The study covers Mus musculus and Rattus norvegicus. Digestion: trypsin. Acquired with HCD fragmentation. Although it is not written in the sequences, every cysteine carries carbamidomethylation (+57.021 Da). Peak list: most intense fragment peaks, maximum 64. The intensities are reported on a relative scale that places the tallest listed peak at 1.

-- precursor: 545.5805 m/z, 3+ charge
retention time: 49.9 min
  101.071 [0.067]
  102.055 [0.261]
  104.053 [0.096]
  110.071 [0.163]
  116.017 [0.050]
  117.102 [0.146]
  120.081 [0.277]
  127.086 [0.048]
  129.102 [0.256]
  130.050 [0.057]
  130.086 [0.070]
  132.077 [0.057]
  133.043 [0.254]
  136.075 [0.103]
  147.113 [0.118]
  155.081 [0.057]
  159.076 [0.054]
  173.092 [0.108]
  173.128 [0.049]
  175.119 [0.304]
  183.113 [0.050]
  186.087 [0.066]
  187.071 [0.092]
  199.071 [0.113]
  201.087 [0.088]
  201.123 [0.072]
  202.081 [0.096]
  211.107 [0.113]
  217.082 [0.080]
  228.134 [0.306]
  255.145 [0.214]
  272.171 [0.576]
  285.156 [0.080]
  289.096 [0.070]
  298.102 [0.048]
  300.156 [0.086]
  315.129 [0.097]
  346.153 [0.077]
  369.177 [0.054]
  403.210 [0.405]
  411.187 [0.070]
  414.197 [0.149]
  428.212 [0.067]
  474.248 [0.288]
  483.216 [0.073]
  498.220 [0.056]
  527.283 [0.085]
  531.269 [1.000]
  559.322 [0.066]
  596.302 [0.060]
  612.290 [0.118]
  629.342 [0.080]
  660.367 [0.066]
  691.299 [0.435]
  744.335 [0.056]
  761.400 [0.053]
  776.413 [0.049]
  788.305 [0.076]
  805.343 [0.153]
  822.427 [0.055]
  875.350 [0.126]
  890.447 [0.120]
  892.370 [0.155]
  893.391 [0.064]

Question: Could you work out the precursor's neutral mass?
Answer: Neutral mass: 1633.720 Da; formula: (m/z − 1.00728) × 3.

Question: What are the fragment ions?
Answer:
531.269,y5
272.171,y2
691.299,y6
403.210,y3
228.134,b2
175.119,y1
474.248,y4
102.055,E immonium
133.043,C(cam) immonium
255.145,y2-NH3
892.370,y8
805.343,y7
414.197,b4
875.350,y8-NH3
199.071,internal-SE-H2O
211.107,b2-NH3
315.129,internal-QGE
104.053,M immonium
202.081,internal-SN
187.071,internal-GE
300.156,internal-GEL
527.283,b5
285.156,b3
217.082,internal-SE
346.153,y6++
201.123,internal-LS
289.096,internal-CGA
428.212,internal-QGEL
101.071,Q immonium
186.087,internal-QG
596.302,b6-H2O
159.076,internal-GE-CO
183.113,internal-LS-H2O
173.128,internal-LS-CO

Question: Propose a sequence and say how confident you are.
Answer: VQGELSESNCGAMPR
Probability: 0.99

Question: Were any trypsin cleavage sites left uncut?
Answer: Zero missed sites.

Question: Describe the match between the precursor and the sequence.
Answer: With a calculated m/z of 545.5802, the error comes to +0.5 ppm.